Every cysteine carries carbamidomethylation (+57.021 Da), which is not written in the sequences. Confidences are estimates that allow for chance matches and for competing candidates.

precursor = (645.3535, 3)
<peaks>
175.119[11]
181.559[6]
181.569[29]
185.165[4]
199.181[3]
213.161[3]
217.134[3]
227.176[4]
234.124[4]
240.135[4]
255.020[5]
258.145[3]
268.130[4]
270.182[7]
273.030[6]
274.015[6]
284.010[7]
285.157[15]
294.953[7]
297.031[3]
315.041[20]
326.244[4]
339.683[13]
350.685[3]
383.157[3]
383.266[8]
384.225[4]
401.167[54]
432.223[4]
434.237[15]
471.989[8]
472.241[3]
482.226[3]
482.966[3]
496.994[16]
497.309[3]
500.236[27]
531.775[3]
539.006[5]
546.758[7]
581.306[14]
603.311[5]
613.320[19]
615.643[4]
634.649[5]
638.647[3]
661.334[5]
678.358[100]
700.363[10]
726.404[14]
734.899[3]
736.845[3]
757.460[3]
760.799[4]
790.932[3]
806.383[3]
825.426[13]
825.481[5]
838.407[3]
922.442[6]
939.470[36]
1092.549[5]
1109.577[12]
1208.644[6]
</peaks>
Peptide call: DDK[+42.0106]VILVK[+42.0106]NFPFGTTR
Confidence in the match: high, 90%
Explained intensity: 68%
Species: Saccharomyces cerevisiae
Interpreted peaks:
<peaks>
175.119[11] = y1
181.559[6] = ?
181.569[29] = ?
185.165[4] = internal VI-CO
199.181[3] = internal IL-CO
213.161[3] = internal VI
217.134[3] = ?
227.176[4] = internal IL
234.124[4] = ?
240.135[4] = ?
255.020[5] = ?
258.145[3] = ?
268.130[4] = ?
270.182[7] = internal K[+42.0106]V
273.030[6] = ?
274.015[6] = ?
284.010[7] = ?
285.157[15] = internal K[+42.0106]N
294.953[7] = ?
297.031[3] = ?
315.041[20] = ?
326.244[4] = internal VIL
339.683[13] = y6++
350.685[3] = ?
383.157[3] = b3-H2O
383.266[8] = internal K[+42.0106]VI
384.225[4] = internal VK[+42.0106]N
401.167[54] = b3
432.223[4] = internal K[+42.0106]NF
434.237[15] = y4
471.989[8] = ?
472.241[3] = a4
482.226[3] = b4-H2O
482.966[3] = ?
496.994[16] = ?
497.309[3] = internal LVK[+42.0106]N
500.236[27] = b4
531.775[3] = ?
539.006[5] = ?
546.758[7] = ?
581.306[14] = y5
603.311[5] = ?
613.320[19] = b5
615.643[4] = ?
634.649[5] = ?
638.647[3] = ?
661.334[5] = y6-NH3
678.358[100] = y6
700.363[10] = ?
726.404[14] = b6
734.899[3] = ?
736.845[3] = ?
757.460[3] = ?
760.799[4] = ?
790.932[3] = ?
806.383[3] = ?
825.426[13] = y7
825.481[5] = b7
838.407[3] = ?
922.442[6] = y8-NH3
939.470[36] = y8
1092.549[5] = y9-NH3
1109.577[12] = y9
1208.644[6] = y10
</peaks>

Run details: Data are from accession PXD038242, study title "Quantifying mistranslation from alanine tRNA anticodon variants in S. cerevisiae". The sample was taken from Saccharomyces cerevisiae. The sample: material: cells; medium: medium lacking leucine and uracil. Proteins were cut into peptides with trypsin. Peptides were fragmented with HCD and the spectra were recorded on Orbitrap Eclipse.